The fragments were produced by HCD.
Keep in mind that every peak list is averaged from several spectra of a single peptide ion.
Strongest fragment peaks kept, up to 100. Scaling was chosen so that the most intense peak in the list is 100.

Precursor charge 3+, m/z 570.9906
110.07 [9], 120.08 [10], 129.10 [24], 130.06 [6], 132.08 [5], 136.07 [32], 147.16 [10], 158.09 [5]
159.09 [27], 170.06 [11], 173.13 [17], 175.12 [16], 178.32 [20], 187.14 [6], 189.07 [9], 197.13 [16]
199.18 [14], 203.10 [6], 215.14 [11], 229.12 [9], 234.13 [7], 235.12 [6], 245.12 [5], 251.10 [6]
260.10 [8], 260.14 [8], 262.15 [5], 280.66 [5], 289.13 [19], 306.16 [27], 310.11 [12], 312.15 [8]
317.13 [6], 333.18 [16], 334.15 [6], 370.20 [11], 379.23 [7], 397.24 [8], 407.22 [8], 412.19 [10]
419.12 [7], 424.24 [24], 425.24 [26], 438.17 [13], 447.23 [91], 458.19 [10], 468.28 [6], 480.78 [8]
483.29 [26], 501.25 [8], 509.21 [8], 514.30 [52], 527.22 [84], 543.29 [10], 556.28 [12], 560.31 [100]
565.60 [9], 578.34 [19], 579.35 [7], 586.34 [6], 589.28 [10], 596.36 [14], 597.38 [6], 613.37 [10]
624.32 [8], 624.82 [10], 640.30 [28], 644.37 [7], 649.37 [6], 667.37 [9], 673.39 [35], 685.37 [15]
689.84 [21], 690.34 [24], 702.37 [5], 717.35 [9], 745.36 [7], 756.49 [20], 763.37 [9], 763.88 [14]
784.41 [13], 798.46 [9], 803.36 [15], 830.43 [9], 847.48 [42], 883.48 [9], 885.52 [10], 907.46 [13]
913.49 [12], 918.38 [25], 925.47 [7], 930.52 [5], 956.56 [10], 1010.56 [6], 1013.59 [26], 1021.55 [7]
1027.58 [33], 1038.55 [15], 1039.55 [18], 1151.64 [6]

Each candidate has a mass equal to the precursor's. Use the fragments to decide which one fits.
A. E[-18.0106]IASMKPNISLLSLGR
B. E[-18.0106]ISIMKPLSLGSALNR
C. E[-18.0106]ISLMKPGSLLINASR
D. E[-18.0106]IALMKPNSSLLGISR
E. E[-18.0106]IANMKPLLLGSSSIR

E[-18.0106]ISLMKPGSLLINASR, listed as C.

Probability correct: 0.99
Fragment ions:
mz,ion
560.31,y(5)
447.23,y(4)
673.39,y(6)
1027.58,y(10)
425.24,b(4)
578.34,y(11)^2
1039.55,b(10) isotope
333.18,y(3)
197.13,a(2)
175.12,y(1)
1038.55,b(10)
907.46,b(9)-H2O
913.49,y(9)-NH3
556.28,b(5)
370.20,int KPGS
312.15,b(3)
407.22,b(4)-H2O
397.24,a(4)
925.47,b(9)
1151.64,b(11)
1010.56,y(10)-NH3
468.28,int PGSLL
930.52,y(9)
158.09,y(1)-NH3
280.66,y(5)^2
245.12,y(2)-NH3
262.15,y(2)